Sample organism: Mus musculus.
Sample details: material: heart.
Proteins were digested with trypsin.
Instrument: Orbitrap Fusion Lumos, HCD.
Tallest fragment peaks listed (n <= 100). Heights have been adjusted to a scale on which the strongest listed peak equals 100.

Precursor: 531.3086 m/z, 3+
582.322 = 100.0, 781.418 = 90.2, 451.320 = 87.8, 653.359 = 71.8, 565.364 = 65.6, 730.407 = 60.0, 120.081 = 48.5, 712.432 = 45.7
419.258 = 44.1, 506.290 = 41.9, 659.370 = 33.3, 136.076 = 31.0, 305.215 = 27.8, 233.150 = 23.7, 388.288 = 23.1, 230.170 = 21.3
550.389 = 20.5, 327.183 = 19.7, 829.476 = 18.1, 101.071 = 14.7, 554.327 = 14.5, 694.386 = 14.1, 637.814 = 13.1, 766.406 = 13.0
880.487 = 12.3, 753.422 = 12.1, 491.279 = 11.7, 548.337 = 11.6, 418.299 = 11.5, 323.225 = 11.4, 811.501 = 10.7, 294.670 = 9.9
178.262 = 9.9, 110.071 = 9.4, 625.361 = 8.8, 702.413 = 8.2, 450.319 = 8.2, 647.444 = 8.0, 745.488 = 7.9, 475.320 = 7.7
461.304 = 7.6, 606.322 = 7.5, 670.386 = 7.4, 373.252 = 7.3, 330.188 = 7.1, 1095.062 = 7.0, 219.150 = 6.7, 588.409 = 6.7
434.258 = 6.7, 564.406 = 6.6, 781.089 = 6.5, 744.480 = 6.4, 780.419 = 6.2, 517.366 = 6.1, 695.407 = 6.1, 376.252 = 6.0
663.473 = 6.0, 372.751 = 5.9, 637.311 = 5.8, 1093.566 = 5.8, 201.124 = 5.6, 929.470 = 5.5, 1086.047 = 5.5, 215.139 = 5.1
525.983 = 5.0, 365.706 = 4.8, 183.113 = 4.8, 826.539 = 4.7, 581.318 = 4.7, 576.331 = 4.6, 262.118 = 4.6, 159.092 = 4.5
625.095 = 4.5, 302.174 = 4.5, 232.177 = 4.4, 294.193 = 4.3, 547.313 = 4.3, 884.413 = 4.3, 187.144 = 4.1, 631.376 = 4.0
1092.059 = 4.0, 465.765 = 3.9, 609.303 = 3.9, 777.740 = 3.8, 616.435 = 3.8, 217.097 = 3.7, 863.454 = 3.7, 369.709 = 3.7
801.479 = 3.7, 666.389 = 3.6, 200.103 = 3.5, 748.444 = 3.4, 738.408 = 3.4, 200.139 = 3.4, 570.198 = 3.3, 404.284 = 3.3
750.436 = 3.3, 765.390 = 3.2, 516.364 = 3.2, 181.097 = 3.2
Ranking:
1) [TMTpro]-NYAQVFNK[TMTpro]: 99%
Modified residues: a TMTpro tag on the N-terminus and a TMTpro tag on K8; Chemical formula: C61[13C]14H116N14[15N]4O19; Monoisotopic mass: 1590.9015 Da; Precursor error: +1.5 ppm; Matched intensity: 51%; Backbone bonds with an ion: 7 of 7; Organism: Mus musculus; Precursor neutral mass: 1590.904 Da; Order not shown by the fragments: none
Identified fragments: 451.320 = y1; 565.364 = y2; 712.432 = y3; 811.501 = y4; 419.258 = b1; 582.322 = b2; 653.359 = b3; 781.418 = b4; 880.487 = b5; 548.337 = y2-NH3; 695.407 = y3-NH3; 863.454 = b5-NH3; 554.327 = a2; 625.361 = a3; 753.422 = a4; 200.103 = int AQ; 262.118 = int FN; 101.071 = imm(Q); 120.081 = imm(F); 136.076 = imm(Y); 305.215 = cleaved tag